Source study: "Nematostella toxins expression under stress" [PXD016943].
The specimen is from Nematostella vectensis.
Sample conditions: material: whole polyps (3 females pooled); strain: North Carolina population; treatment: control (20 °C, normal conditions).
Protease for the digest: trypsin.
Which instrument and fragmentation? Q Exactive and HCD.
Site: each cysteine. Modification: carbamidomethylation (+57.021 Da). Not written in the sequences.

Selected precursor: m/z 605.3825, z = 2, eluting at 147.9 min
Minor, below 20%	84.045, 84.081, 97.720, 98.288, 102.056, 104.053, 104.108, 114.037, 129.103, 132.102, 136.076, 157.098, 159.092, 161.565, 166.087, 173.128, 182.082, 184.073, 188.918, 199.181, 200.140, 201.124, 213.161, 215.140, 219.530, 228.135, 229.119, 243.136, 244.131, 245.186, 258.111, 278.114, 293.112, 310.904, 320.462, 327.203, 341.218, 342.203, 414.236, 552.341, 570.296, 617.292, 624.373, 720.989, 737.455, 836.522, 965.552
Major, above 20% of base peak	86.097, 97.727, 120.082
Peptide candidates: {"DKGLPILVELL": 0.99}
Error: +10.3 ppm
Share of listed intensity explained: 44%
Bonds covered: 7 of 10
Taxon: Nematostella vectensis
Observed mass: 1208.750 Da
Cleavage: one end was not made by the enzyme
Order not fixed by the main ion series: D1-K2, G3-L4, P5-I6
Assignments: 86.097: immonium L/I; 737.455: b7; 132.102: y1; 245.186: y2; 102.056: immonium E; 84.045: immonium E-H2O; 84.081: immonium K-NH3; 342.203: internal LVE; 552.341: internal PILVE; 836.522: b8; 414.236: b4; 624.373: b6; 244.131: b2